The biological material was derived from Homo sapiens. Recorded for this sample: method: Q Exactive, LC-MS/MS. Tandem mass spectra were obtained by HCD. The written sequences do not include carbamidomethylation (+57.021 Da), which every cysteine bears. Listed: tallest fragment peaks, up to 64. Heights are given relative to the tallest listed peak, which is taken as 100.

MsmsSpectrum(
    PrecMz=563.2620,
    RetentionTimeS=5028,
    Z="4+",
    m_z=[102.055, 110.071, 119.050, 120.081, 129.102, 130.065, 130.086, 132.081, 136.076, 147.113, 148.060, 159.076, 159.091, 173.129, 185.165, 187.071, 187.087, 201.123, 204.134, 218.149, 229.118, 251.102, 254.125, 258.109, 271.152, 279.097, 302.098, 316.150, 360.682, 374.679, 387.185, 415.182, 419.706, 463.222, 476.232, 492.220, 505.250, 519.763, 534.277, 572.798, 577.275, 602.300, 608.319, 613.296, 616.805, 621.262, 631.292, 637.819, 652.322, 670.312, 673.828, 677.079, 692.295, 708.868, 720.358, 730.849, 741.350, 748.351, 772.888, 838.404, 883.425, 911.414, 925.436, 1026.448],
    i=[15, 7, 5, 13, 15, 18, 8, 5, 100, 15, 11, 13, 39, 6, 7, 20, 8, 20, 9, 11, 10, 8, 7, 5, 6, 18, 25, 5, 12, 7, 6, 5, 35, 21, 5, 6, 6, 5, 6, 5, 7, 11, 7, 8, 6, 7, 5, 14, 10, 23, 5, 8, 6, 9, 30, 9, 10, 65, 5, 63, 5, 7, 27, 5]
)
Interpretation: NRFSGWYDADLSPAGHEEAK (prob. 99%)
PTMs: none; Calculated monoisotopic mass: 2249.0138 Da; Precursor error: +2.3 ppm; From protein: Phosphoglycerate mutase 1 (PGAM1, P18669); Neutral mass: 2249.019 Da
Fragment assignments:
Imm-Y 136.08
b6 748.35
y8 838.40
Imm-W 159.09
y8²⁺ 419.71
a6 720.36
y9 925.44
internal DAD 302.10
y6 670.31
y9²⁺ 463.22
y2-NH3 201.12
internal DA 187.07
internal YD 279.10
y1 147.11
y1-H2O 129.10
Imm-E 102.06
Imm-F 120.08
internal DA-CO 159.08
y2 218.15
y7 741.35
internal DL 229.12
y5 613.30
y1-NH3 130.09
internal YD-CO 251.10
Imm-H 110.07
b2-NH3 254.13
b7 911.41
b6²⁺ 374.68
y11²⁺ 577.28
internal PAGHEE 621.26
internal PAGHE 492.22
b4 505.25
b2 271.15
internal ADLS 387.19
a7 883.43
b8 1026.45
internal DADL 415.18
y4 476.23
y10²⁺ 519.76
internal DLS 316.15